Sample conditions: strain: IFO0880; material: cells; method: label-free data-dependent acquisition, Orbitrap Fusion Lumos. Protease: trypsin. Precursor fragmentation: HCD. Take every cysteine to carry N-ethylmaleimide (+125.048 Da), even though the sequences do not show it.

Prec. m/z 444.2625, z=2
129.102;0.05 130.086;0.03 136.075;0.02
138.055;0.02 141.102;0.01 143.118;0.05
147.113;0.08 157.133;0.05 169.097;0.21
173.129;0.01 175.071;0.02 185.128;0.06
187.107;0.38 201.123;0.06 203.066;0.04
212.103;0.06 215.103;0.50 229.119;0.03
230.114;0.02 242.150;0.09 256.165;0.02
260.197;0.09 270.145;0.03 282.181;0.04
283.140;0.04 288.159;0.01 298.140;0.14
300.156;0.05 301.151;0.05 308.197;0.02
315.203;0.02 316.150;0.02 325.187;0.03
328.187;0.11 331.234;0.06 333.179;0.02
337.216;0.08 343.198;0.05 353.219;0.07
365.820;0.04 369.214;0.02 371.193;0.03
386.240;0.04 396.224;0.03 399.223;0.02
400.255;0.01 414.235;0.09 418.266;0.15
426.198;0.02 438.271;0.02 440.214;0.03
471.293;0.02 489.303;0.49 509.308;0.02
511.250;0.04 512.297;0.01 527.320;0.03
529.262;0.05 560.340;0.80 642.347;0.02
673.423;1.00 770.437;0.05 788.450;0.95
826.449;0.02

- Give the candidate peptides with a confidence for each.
  1) VDLAASALK [very high, 99%]

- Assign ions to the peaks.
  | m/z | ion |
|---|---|
| 147.113 | y1 |
| 260.197 | y2 |
| 331.234 | y3 |
| 418.266 | y4 |
| 489.303 | y5 |
| 560.340 | y6 |
| 673.423 | y7 |
| 337.216 | y7^2 |
| 788.450 | y8 |
| 215.103 | b2 |
| 328.187 | b3 |
| 399.223 | b4 |
| 129.102 | y1-18 |
| 130.086 | y1-17 |
| 400.255 | y4-18 |
| 201.123 | y4-17^2 |
| 471.293 | y5-18 |
| 770.437 | y8-18 |
| 187.107 | a2 |
| 157.133 | internal LA-28 |
| 185.128 | internal LA |
| 212.103 | internal AAS-18 |
| 229.119 | internal DL |
| 230.114 | internal AAS |
| 256.165 | internal LAA |
| 300.156 | internal DLA |
| 301.151 | internal AASA |
| 343.198 | internal LAAS |
| 371.193 | internal DLAA |